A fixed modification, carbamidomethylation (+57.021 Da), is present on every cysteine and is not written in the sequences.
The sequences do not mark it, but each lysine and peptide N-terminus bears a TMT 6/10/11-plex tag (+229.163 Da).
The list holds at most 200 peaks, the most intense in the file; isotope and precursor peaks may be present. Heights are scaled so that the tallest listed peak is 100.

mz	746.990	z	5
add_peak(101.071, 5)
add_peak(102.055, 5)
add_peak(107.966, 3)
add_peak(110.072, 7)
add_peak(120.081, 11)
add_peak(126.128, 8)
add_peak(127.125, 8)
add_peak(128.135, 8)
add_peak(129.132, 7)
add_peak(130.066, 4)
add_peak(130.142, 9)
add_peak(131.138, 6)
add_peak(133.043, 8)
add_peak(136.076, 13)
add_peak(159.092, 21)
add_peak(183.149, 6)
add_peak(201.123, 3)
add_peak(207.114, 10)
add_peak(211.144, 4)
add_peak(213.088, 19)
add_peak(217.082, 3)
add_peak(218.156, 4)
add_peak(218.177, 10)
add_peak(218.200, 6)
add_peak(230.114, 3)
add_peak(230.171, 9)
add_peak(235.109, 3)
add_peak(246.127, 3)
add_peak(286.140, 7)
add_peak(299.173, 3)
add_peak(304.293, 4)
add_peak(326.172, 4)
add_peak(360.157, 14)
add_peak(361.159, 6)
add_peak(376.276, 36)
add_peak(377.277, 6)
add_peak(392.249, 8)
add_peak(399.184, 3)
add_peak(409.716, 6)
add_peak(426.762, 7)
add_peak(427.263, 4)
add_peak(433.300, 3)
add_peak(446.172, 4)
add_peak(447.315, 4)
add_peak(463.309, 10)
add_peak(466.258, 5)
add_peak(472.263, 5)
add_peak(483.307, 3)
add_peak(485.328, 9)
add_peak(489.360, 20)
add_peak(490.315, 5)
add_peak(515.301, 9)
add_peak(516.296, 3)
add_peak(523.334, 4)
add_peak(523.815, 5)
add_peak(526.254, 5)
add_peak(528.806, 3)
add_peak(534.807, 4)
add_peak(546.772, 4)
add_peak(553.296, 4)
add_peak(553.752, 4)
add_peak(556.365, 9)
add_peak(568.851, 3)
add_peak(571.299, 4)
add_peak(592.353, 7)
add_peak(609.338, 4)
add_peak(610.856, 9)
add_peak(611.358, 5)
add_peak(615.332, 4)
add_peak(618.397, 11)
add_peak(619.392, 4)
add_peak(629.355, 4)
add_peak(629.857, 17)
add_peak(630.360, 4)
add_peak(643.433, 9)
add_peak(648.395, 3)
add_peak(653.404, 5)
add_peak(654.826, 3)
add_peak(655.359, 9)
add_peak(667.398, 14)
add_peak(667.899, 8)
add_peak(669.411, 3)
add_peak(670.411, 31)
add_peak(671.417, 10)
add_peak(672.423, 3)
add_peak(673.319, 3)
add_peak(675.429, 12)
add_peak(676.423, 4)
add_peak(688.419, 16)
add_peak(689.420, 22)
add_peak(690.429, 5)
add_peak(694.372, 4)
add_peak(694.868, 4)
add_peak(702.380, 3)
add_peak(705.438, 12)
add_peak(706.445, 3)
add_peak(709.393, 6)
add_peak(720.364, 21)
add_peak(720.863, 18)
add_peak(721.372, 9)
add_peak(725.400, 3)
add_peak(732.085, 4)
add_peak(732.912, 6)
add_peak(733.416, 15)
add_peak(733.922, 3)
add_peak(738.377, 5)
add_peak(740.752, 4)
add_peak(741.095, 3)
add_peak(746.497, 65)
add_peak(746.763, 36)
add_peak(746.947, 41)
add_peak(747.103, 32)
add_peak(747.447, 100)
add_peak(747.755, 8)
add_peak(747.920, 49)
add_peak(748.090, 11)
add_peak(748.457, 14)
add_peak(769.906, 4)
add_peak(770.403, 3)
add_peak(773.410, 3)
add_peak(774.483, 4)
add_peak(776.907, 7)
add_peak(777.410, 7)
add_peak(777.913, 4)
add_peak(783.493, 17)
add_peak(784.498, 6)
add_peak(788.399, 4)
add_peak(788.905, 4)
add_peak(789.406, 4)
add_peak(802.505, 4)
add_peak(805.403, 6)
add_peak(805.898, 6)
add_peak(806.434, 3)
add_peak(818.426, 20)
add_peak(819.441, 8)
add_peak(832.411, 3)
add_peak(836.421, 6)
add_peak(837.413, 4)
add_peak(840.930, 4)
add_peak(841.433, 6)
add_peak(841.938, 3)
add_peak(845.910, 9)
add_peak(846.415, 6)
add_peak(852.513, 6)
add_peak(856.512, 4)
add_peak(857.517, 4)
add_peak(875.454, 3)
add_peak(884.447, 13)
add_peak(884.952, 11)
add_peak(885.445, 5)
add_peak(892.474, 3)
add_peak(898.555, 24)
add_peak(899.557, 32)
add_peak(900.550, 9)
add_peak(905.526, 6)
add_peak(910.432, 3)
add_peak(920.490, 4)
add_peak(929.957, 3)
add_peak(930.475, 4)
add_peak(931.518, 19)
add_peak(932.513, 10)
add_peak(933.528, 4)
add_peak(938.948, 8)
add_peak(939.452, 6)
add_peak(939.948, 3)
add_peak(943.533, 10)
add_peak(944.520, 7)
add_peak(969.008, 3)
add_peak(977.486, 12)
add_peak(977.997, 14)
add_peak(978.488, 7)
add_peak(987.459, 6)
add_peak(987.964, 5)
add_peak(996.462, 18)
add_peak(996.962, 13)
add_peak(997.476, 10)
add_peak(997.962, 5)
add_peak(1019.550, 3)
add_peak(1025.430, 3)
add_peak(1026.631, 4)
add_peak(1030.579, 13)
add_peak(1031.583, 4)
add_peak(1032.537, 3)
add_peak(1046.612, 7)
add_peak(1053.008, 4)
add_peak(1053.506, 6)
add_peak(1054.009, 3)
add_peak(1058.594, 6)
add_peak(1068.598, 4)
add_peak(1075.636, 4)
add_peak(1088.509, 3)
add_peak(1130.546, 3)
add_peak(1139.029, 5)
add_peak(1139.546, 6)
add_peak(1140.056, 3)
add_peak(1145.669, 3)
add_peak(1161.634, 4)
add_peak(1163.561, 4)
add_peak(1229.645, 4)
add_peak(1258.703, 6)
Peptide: AAIANLCIGDLITAIDGEDTSSMTHLEAQNK [90%]
Chemical formula: C152[13C]8H266N40[15N]2O55S2
Backbone bonds with an ion: 18 of 30
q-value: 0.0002
Source protein: PDZ and LIM domain protein 1 (Pdlim1, P52944)
Precursor neutral mass: 3729.914 Da
Peak identities: 101.071: Q immonium | 102.055: E immonium | 110.072: H immonium | 126.128: tag reporter | 127.125: tag reporter | 128.135: tag reporter | 129.132: tag reporter | 130.142: tag reporter | 131.138: tag reporter | 133.043: C(cam) immonium | 230.171: intact tag | 286.140: int. IGD | 299.173: int. IAN | 376.276: y1 | 377.277: y1 isotope | 446.172: int. CIGD | 485.328: b3 | 490.315: y2 | 534.807: y7++ | 556.365: b4 | 670.411: b5 | 671.417: b5 isotope | 672.423: b5 2nd isotope | 689.420: y4 | 690.429: y4 isotope | 694.372: y10++ | 694.868: y10++ isotope | 783.493: b6 | 784.498: b6 isotope | 788.399: y12++ | 788.905: y12++ isotope | 789.406: y12++ 2nd isotope | 837.413: y13-NH3++ | 845.910: y13++ | 846.415: y13++ isotope | 910.432: y14++ | 929.957: y15-H2O++ | 938.948: y15++ | 939.452: y15++ isotope | 939.948: y15++ 2nd isotope | 943.533: b7 | 987.459: y16-H2O++ | 987.964: y16-H2O++ isotope | 996.462: y16++ | 996.962: y16++ isotope | 1053.008: y17++ | 1053.506: y17++ isotope | 1054.009: y17++ 2nd isotope | 1068.598: y7 | 1088.509: y18++ | 1130.546: y19-NH3++ | 1139.029: y19++

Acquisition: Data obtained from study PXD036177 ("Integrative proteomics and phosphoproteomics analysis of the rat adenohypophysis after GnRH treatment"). The biological source of the sample is Rattus norvegicus. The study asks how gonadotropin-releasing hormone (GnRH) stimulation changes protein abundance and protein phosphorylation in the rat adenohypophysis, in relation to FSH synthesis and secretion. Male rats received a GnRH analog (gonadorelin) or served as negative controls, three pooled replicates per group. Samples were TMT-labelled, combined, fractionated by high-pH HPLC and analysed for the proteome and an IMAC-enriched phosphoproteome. Cleavage enzyme: trypsin. Fragmentation: HCD; instrument: Q Exactive HF.